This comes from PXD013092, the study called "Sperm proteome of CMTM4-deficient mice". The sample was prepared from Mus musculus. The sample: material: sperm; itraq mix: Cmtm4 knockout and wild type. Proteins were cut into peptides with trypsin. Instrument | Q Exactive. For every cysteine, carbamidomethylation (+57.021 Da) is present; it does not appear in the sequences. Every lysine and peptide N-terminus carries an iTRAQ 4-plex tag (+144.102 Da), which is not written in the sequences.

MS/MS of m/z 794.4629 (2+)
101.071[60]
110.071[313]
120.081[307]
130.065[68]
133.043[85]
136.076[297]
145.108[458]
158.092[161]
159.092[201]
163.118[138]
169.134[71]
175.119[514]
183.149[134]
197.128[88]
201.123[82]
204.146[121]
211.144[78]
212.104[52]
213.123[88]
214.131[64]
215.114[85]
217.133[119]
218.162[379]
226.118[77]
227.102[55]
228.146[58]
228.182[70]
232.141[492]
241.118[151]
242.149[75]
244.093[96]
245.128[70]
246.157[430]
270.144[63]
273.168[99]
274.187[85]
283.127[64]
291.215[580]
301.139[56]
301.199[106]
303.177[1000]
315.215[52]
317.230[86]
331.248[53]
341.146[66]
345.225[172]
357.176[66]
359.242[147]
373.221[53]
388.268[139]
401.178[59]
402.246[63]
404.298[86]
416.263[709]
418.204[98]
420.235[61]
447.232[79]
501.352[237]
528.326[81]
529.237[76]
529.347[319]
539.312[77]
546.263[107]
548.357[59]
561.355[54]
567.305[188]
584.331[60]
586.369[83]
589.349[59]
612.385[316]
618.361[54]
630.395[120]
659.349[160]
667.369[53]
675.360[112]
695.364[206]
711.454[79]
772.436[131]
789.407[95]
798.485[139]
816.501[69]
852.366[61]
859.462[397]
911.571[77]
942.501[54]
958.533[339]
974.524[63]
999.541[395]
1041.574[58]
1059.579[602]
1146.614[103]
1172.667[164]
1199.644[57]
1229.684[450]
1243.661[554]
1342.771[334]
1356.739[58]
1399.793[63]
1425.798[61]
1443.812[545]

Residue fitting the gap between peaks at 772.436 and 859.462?
Gap: 87.026 | Match: serine (S) | Residue mass: 87.032

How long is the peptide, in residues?
It has 14 residues.

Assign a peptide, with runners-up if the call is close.
TLGLTVSLIQDAGR
Posterior probability: 0.99

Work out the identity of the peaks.
101.07 (immonium Q); 145.11 (intact tag); 158.09 (y1-NH3+); 175.12 (y1+); 201.12 (int(TV)); 214.13 (y2-H2O+); 215.11 (y2-NH3+); 218.16 (a1+); 232.14 (y2+); 242.15 (int(IQ)); 244.09 (int(QD)); 246.16 (b1+); 303.18 (y3+); 331.25 (a2+); 357.18 (int(IQD)); 359.24 (b2+); 388.27 (a3+); 401.18 (y4-NH3+); 416.26 (b3+); 418.20 (y4+); 501.35 (a4+); 529.24 (y5-NH3+); 529.35 (b4+); 546.26 (y5+); 612.39 (b5-H2O+); 630.40 (b5+); 659.35 (y6+); 711.45 (b6-H2O+); 772.44 (y7+); 798.49 (b7-H2O+); 816.50 (b7+); 859.46 (y8+); 911.57 (b8-H2O+); 958.53 (y9+); 1041.57 (y10-H2O+); 1059.58 (y10+); 1172.67 (y11+); 1229.68 (y12+); 1342.77 (y13+)

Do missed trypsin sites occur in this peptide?
None were missed.

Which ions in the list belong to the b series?
b1, b2, b3, b4, b5 and b7.

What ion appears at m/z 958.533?
You are looking at y9+ at m/z 958.533, which corresponds to the last 9 residues (VSLIQDAGR), charge 1+.

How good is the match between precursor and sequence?
The deviation from the calculated m/z of 794.4630 is -0.1 ppm.